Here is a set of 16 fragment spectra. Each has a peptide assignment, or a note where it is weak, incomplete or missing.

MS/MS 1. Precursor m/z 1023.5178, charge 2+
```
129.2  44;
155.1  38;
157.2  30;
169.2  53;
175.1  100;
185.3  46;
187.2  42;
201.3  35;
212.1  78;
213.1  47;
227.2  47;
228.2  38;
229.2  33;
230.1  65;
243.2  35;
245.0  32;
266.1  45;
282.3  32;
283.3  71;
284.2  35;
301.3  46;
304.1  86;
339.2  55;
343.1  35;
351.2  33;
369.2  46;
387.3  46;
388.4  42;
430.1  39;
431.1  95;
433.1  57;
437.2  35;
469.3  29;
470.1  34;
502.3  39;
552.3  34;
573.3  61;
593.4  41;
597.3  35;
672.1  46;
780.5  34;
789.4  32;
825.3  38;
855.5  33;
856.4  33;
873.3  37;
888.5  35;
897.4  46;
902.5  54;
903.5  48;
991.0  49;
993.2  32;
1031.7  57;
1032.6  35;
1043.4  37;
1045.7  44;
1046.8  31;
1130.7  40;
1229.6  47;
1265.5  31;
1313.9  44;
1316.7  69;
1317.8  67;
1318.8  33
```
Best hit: QTAM[Oxidation]PAISVLDLLQDEER isolated at M+1, probability 99%
Peak assignments: 175.1 y1 | 431.1 b4-NH3 | 304.1 y2 | 212.1 b2-H2O | 1316.7 y11 | 1317.8 y11 isotope | 230.1 b2 | 433.1 y3 | 902.5 y7 | 1229.6 y10 | 1130.7 y9 | 789.4 y6 | 157.2 y1-H2O

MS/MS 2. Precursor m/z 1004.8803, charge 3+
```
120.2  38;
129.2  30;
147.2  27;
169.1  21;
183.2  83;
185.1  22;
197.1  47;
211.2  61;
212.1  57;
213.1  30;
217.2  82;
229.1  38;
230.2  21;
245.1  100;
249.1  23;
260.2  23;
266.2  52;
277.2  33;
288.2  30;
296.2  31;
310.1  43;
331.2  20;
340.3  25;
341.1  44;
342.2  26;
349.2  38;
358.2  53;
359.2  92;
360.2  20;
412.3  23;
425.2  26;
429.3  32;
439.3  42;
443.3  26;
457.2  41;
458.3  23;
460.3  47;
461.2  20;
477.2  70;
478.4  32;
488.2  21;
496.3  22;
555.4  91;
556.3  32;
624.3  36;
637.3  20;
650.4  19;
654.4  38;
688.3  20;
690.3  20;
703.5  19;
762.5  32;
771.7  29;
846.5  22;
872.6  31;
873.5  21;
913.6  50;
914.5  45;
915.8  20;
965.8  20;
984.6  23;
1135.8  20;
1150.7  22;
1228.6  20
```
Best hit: FPLVEQTFFPNHKPMLTAPNFPVVIK isolated at M+1, probability 85%
Peak assignments: 245.1 b2 | 359.2 y3 | 555.4 y5 | 217.2 a2 | 358.2 b3 | 913.6 y8 | 457.2 b4 | 556.3 y5 isotope | 147.2 y1 | 340.3 b3-H2O | 260.2 y2 | 458.3 y4 | 984.6 y9 | 846.5 y15 2+ | 360.2 y3 isotope

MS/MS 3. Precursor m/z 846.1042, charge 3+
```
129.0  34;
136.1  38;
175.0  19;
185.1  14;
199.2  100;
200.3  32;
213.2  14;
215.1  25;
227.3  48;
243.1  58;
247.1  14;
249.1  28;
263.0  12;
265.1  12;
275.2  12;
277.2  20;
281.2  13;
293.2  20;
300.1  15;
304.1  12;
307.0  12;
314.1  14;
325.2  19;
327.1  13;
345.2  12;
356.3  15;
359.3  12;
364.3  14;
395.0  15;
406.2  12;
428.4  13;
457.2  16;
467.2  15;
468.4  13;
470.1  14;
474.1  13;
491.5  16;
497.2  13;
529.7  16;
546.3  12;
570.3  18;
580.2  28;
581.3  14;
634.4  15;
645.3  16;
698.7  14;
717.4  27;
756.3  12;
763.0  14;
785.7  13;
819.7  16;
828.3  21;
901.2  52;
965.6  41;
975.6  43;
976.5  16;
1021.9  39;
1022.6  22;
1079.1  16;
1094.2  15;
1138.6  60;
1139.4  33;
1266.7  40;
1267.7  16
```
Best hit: unknown

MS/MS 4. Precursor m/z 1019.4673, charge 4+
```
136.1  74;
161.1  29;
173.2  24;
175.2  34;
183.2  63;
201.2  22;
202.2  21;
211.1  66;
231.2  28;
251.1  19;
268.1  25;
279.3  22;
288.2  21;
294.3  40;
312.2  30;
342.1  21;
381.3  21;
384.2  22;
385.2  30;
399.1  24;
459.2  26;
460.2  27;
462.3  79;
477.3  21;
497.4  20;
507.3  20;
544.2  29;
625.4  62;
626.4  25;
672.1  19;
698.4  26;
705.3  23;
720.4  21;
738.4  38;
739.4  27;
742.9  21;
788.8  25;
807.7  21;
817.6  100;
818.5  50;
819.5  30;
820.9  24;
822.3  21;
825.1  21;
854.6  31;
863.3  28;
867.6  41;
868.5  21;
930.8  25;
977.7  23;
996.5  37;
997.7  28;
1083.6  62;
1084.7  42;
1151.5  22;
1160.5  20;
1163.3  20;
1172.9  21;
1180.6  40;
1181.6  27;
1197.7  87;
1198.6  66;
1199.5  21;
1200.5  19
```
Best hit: TSPLTSPTNC[Carbamidomethyl]SHGGLSPSMLDYDTENLNSEEIYSSLR isolated at M+2, probability 80%
Peak assignments: 1197.7 y10 | 462.3 y4 | 136.1 imm Y | 1198.6 y10 isotope | 625.4 y5 | 1083.6 y9 | 1084.7 y9 isotope | 867.6 y7 | 1180.6 y10-NH3 | 738.4 y6 | 996.5 y8 | 175.2 y1 | 161.1 a2 | 997.7 y8 isotope | 1181.6 y10-NH3 isotope | 626.4 y5 isotope | 268.1 b3-H2O | 288.2 y2 | 381.3 b4-H2O | 720.4 y6-H2O | 868.5 y7 isotope

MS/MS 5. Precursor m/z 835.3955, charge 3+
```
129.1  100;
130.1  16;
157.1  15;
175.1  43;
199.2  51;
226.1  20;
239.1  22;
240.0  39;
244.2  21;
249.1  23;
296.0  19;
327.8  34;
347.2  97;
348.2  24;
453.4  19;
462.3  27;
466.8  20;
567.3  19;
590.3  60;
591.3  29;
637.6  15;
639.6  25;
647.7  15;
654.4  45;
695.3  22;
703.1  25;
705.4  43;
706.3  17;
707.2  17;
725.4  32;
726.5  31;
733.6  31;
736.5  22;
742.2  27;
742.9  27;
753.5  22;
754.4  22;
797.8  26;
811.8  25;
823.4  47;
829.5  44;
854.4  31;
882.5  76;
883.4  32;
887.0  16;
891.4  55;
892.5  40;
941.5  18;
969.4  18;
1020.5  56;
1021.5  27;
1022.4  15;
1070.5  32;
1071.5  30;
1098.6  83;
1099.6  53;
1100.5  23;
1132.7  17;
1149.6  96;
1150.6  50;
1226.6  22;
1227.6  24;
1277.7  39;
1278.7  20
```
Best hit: RPQANSVESEQKEEWDKDTAR isolated at M+1, probability 75% / RPQANSVESEQ[Deamidated]KEEWDKDTAR, probability 10%
Deamidation and a 13C precursor both add about 1 Da.
Peak assignments, assuming the first: 129.1 a1 | 347.2 y3 | 1149.6 y9 | 1098.6 b10 | 882.5 b8 | 590.3 y5 | 1020.5 y8 | 891.4 y7 | 1099.6 b10 isotope | 1150.6 y9 isotope | 654.4 b6 | 829.5 precursor-H2O 3+ | 705.4 y6 | 175.1 y1 | 892.5 y7 isotope | 1277.7 y10 | 327.8 b6 2+ | 883.4 b8 isotope | 591.3 y5 isotope | 462.3 y4 | 742.2 b13 2+ | 639.6 y10 2+ | 811.8 y13 2+ | 753.5 b7 | 1226.6 b11 | 226.1 a2 | 1278.7 y10 isotope | 453.4 b4 | 296.0 y5 2+ | 567.3 b5 | 969.4 b9 or y16 2+ | 706.3 y6 isotope | 157.1 y1-H2O

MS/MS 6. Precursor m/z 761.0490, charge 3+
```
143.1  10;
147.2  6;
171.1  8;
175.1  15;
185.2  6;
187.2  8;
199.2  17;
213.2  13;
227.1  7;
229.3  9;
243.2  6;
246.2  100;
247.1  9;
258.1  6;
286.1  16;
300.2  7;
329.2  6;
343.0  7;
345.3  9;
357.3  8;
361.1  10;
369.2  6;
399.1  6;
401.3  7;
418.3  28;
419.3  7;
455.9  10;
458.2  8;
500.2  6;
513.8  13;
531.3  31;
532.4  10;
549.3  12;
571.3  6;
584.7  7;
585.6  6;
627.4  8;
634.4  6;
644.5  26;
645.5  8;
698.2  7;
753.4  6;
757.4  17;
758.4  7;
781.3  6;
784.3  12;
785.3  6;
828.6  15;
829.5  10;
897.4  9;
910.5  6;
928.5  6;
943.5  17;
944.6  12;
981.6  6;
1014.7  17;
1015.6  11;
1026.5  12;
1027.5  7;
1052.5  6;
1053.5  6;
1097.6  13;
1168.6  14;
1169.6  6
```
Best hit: VLSTS[Phospho]TDLEAAVADALLLGDAR, probability 40% / VLSTST[Phospho]DLEAAVADALLLGDAR, probability 30% / VLST[Phospho]STDLEAAVADALLLGDAR, probability 25%
Too few site-determining ions to place the modification firmly.
Peak assignments, assuming the first: 246.2 y2 | 531.3 y5 | 418.3 y4 | 644.5 y6 | 943.5 y9 | 757.4 y7 | 1014.7 y10 | 175.1 y1 | 828.6 y8 | 1168.6 b11 | 213.2 b2 | 1097.6 b10 | 513.8 b9 2+ | 784.3 b7 | 944.6 y9 isotope | 1026.5 b9 | 1015.6 y10 isotope | 532.4 y5 isotope | 829.5 y8 isotope | 361.1 y3 | 897.4 b8 | 627.4 y6-NH3 | 645.5 y6 isotope | 758.4 y7 isotope | 1027.5 b9 isotope | 419.3 y4 isotope | 300.2 b3 | 571.3 b6-H3PO4 | 185.2 a2 | 634.4 b12 2+ | 785.3 b7 isotope | 928.5 b9-H3PO4

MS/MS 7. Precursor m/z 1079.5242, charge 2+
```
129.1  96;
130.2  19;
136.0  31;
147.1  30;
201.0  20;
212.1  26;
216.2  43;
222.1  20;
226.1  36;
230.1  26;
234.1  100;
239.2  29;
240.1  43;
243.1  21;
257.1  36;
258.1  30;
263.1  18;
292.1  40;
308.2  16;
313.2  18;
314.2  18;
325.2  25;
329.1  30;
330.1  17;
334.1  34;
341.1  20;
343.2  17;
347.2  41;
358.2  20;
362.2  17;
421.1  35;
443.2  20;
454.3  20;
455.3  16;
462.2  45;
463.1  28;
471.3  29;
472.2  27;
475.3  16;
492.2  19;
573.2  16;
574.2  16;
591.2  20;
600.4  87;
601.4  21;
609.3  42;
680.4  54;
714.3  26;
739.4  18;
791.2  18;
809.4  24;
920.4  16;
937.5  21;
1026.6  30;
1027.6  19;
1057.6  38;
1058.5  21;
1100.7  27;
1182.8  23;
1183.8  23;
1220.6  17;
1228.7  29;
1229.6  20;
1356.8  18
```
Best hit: KQTIENSQGAYQEAFDISK isolated at M+1, probability 90%
Peak assignments: 234.1 y2 | 129.1 y1-H2O | 600.4 b5 | 680.4 y6 | 462.2 y4 | 240.1 b2-NH3 | 609.3 y5 | 347.2 y3 | 1057.6 b10 | 257.1 b2 | 136.0 imm Y | 147.1 y1 | 239.2 b2-H2O | 1228.7 y11 | 471.3 b4 | 1100.7 y9 | 714.3 b6 | 809.4 y7 | 1058.5 b10 isotope | 601.4 b5 isotope | 937.5 y8 | 358.2 b3 | 591.2 y5-H2O | 443.2 a4 | 454.3 b4-NH3 | 341.1 b3-NH3 | 1229.6 y11 isotope | 1356.8 y12 | 739.4 b13 2+ | 1220.6 b11 | 920.4 y8-NH3

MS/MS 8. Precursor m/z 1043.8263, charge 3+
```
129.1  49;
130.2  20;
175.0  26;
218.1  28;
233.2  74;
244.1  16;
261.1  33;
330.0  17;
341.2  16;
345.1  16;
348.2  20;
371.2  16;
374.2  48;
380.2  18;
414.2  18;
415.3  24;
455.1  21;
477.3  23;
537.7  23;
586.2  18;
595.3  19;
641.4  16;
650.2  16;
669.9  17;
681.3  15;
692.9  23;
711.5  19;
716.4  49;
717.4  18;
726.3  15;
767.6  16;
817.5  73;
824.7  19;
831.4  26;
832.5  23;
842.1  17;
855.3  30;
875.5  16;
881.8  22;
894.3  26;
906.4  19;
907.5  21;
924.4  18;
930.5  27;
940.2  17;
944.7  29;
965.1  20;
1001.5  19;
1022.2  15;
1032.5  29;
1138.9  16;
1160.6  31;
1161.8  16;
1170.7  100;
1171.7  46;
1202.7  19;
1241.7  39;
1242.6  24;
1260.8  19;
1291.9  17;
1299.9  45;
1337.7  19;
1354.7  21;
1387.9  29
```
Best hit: WMNVGHEEEELKPYSEPELDLNDAKR isolated at M+1, probability 80%
Peak assignments: 1170.7 y10 | 716.4 y6 | 374.2 y3 | 1171.7 y10 isotope | 1299.9 y22 2+ or y11 | 1241.7 b10 | 944.7 y8 or y16 2+ | 831.4 y7 | 175.0 y1 | 1242.6 b10 isotope | 1354.7 b11 | 1202.7 y20 2+ | 906.4 b15-H2O 2+ | 717.4 y6 isotope | 414.2 b3-H2O

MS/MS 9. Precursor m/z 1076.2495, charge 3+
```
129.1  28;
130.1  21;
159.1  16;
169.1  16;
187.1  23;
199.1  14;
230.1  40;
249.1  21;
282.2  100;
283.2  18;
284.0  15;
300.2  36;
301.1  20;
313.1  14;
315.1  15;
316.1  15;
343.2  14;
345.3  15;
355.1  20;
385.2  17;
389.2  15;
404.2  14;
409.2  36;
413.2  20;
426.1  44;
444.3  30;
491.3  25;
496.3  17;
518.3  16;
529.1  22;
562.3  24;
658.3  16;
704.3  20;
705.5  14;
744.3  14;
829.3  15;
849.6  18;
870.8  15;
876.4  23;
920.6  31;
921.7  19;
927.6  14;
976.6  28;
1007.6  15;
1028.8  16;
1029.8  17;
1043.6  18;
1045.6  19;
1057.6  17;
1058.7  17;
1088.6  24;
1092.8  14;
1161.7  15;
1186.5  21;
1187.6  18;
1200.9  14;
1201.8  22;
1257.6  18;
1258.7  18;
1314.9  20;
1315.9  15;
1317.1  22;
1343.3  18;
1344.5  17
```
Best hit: VSLLQGDLSEKEASLLDLKEHASSLASSGLK isolated at M+1, probability 98%
Peak assignments: 300.2 b3 | 920.6 y10 | 129.1 y1-H2O | 491.3 y5 | 562.3 y6 | 187.1 b2 | 1186.5 y12 | 1314.9 y25 2+ or y13 | 413.2 b4 | 921.7 y10 isotope | 1343.3 y26 2+ | 1257.6 y24 2+ | 849.6 y9 | 1187.6 y12 isotope | 1057.6 y11 | 658.3 y7-NH3 or y13 2+ | 1028.8 y20 2+ | 169.1 b2-H2O | 159.1 a2 or y3 2+ | 404.2 y4 | 1200.9 y23 2+ | 1092.8 y21 2+

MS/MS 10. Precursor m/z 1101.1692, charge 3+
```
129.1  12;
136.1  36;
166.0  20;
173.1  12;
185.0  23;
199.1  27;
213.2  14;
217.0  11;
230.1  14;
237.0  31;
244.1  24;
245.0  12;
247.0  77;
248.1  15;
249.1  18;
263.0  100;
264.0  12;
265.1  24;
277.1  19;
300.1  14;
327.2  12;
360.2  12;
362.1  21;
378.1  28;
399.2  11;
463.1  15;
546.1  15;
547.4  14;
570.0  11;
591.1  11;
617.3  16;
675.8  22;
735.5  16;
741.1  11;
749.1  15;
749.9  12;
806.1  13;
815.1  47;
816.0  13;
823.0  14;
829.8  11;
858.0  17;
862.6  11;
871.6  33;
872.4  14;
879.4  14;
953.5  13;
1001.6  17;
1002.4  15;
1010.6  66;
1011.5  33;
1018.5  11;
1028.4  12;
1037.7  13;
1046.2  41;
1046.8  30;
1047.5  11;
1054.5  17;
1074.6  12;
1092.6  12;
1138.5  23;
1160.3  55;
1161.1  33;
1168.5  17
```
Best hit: TYLNGDHVTHPDFMLYDALDVVLYM[Oxidation]DPM, probability 65% / TYLNGDHVTHPDFMLYDALDVVLYMDPM[Oxidation], probability 15% / TYLNGDHVTHPDFM[Oxidation]LYDALDVVLYMDPM, probability 10%
Too few site-determining ions to place the modification firmly.
Peak assignments, assuming the first: 247.0 y2 | 1010.6 b17 2+ | 1160.3 b20 2+ | 815.1 b14 2+ | 1046.2 b18 2+ | 136.1 imm Y | 871.6 b15 2+ | 237.0 a2 | 378.1 b3 | 265.1 b2 | 1138.5 b10 | 675.8 b12 2+ | 362.1 y3 | 1001.6 b17-H2O 2+ or b9 | 360.2 b3-H2O | 570.0 b10 2+ | 862.6 b15-H2O 2+

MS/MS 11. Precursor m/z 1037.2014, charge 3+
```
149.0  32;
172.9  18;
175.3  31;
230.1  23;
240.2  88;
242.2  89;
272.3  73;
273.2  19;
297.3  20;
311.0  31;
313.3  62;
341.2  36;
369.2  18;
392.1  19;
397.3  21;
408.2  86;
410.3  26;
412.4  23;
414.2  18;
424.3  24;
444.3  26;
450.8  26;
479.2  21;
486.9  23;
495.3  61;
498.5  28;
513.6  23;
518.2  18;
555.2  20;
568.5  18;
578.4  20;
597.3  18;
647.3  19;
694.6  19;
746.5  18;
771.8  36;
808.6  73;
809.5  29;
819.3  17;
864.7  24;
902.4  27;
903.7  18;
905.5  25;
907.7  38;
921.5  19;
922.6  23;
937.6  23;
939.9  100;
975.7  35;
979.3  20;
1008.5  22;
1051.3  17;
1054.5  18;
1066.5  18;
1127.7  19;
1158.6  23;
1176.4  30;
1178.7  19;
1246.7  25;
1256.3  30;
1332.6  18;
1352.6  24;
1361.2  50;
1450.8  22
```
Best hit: AVAVATPAPAAPAAVSAAATPSAQEEPAAAPEPR isolated at M+1, probability 80% / AVAVATPAPAAPAAVSAAATPSAQ[Deamidated]EEPAAAPEPR, probability 5%
Deamidation and a 13C precursor both add about 1 Da.
Peak assignments, assuming the first: 242.2 b3 | 272.3 y2 | 808.6 y8 | 495.3 b6-H2O | 341.2 b4 | 975.7 y20 2+ | 175.3 y1 | 809.5 y8 isotope | 498.5 y4 | 1352.6 y13 | 937.6 y9 | 922.6 b22 2+ | 412.4 b5 | 513.6 b6 | 1066.5 y10

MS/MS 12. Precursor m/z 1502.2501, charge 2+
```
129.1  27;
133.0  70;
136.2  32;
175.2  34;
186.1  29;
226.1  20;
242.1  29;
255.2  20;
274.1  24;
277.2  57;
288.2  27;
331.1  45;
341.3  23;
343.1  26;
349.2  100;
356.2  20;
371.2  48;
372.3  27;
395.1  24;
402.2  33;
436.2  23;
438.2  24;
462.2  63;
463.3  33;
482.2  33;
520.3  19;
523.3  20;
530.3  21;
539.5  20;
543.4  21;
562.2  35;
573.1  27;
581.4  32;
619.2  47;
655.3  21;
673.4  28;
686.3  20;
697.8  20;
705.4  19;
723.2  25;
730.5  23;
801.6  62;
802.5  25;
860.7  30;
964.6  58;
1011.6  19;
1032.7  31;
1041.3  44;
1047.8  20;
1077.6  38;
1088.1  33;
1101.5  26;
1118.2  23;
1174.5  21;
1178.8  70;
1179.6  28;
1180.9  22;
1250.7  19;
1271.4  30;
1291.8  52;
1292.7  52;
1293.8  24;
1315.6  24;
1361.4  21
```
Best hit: STC[Carbamidomethyl]LYGQLPKFEDGDLTLYQSNAILR isolated at M+1, probability 90%
Peak assignments: 349.2 b3 | 1178.8 y10 | 462.2 b4 | 801.6 y7 | 964.6 y8 | 1291.8 y11 | 331.1 b3-H2O | 1077.6 y9 | 175.2 y1 | 136.2 imm Y | 1271.4 y22 2+ | 673.4 y6 | 1179.6 y10 isotope | 288.2 y2 | 802.5 y7 isotope

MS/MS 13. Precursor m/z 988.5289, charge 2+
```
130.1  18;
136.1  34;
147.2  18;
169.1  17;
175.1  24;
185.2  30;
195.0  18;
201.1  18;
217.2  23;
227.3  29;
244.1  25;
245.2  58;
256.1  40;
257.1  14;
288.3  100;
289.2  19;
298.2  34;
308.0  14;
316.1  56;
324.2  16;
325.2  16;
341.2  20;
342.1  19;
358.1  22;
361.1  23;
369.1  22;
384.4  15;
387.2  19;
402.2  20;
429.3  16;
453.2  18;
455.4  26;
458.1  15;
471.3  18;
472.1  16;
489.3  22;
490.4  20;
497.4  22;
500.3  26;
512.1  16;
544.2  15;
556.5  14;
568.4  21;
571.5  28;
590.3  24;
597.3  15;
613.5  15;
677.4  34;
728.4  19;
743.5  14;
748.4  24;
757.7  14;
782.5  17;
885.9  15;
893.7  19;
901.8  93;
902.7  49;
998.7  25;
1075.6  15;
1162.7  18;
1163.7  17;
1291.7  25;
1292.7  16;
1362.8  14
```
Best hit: MLALALAESAQQASTQTLK isolated at M+1, probability 99%
Peak assignments: 288.3 a3 | 245.2 b2 | 316.1 b3 | 298.2 b3-H2O | 677.4 y6 | 500.3 b5 | 1291.7 y12 | 748.4 y7 | 590.3 y5 | 217.2 a2 | 489.3 y4 | 1162.7 y11 | 471.3 y4-H2O | 147.2 y1 | 130.1 y1-NH3 | 1163.7 y11 isotope | 429.3 b4 | 1292.7 y12 isotope | 1075.6 y10 | 613.5 b6

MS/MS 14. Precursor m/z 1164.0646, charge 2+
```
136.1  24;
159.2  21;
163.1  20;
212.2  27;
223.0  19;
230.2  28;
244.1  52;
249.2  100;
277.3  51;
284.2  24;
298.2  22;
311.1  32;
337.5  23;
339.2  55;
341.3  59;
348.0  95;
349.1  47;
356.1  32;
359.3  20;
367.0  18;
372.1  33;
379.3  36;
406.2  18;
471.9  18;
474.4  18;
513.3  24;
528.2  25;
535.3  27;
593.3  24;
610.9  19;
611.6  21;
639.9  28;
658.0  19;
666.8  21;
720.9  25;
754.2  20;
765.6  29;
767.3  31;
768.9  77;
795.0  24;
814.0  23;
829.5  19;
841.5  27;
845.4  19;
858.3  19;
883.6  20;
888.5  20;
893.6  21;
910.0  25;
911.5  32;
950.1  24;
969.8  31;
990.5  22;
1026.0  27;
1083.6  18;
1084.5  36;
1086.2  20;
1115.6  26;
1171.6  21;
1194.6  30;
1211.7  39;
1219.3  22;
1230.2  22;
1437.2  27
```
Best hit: YIAWPLQ[Deamidated]GWQATFGGGDHPPK, probability 40% / YIAWPLQGWQ[Deamidated]ATFGGGDHPPK, probability 10%
Too few site-determining ions to place the modification firmly.
Peak assignments, assuming the first: 249.2 a2 | 348.0 b3 | 341.3 y3 | 244.1 y2 | 277.3 b2 | 1211.7 y12 | 911.5 y9 | 1026.0 y19 2+ | 593.3 y5 | 990.5 y18 2+ | 159.2 imm W | 845.4 a7 | 1083.6 y11

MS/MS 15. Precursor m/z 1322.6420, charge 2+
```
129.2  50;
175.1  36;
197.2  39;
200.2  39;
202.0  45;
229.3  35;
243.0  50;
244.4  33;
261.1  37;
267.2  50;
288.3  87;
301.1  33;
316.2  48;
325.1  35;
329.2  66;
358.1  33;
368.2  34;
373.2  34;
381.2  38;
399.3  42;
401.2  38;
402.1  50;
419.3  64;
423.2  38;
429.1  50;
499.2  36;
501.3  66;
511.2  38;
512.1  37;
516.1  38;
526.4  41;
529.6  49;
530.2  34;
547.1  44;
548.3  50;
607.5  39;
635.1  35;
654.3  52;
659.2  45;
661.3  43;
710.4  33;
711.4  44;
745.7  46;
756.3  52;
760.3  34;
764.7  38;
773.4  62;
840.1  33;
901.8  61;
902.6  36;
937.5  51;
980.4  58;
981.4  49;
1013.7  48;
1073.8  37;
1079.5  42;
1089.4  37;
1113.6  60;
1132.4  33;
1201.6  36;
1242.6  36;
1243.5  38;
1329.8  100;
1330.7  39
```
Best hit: KVTSLDELLEGESYVC[Carbamidomethyl]ASNEPFR isolated at M+1, probability 85%
Peak assignments: 1329.8 y11 | 329.2 b3 | 419.3 y3 | 773.4 b7 | 980.4 y8 | 548.3 y4 | 529.6 b5 | 1079.5 y9 | 399.3 b4-NH3 | 1330.7 y11 isotope | 200.2 a2 | 1242.6 y10 | 175.1 y1 | 301.1 a3

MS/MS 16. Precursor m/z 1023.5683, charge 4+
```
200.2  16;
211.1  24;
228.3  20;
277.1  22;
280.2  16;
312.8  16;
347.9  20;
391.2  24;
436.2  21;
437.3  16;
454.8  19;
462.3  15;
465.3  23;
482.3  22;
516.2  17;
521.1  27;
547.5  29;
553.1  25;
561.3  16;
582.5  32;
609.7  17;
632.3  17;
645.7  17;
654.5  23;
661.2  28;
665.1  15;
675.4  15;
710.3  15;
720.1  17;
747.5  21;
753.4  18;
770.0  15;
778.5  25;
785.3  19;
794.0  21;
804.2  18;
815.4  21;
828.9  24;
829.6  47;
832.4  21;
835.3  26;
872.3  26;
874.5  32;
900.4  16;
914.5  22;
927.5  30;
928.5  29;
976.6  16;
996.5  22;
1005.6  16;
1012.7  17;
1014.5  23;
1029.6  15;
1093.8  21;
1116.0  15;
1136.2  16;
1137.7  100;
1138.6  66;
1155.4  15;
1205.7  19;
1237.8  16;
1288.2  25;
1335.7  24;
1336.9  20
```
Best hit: NTPPLQDPLFLAIPPPVSSSSSTSPPLLVPLSSVATPPLR isolated at M+1, probability 85%
Peak assignments: 1137.7 y11 | 1138.6 y11 isotope | 927.5 y9 | 521.1 y10 2+ | 1335.7 y27 2+ | 465.3 y4-NH3 | 654.5 y6 | 482.3 y4 | 753.4 y7 | 976.6 b9

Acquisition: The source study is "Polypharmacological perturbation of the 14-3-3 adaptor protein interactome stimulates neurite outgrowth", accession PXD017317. Sample organism: Rattus norvegicus. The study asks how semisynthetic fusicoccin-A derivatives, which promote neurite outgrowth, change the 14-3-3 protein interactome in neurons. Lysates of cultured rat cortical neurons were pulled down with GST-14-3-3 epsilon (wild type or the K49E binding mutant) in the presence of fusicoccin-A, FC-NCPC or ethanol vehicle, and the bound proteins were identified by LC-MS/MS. Proteins were subjected to digestion with trypsin. The spectra were recorded on Orbitrap Fusion. Fragments were measured at unit resolution, so match them within 0.5 m/z.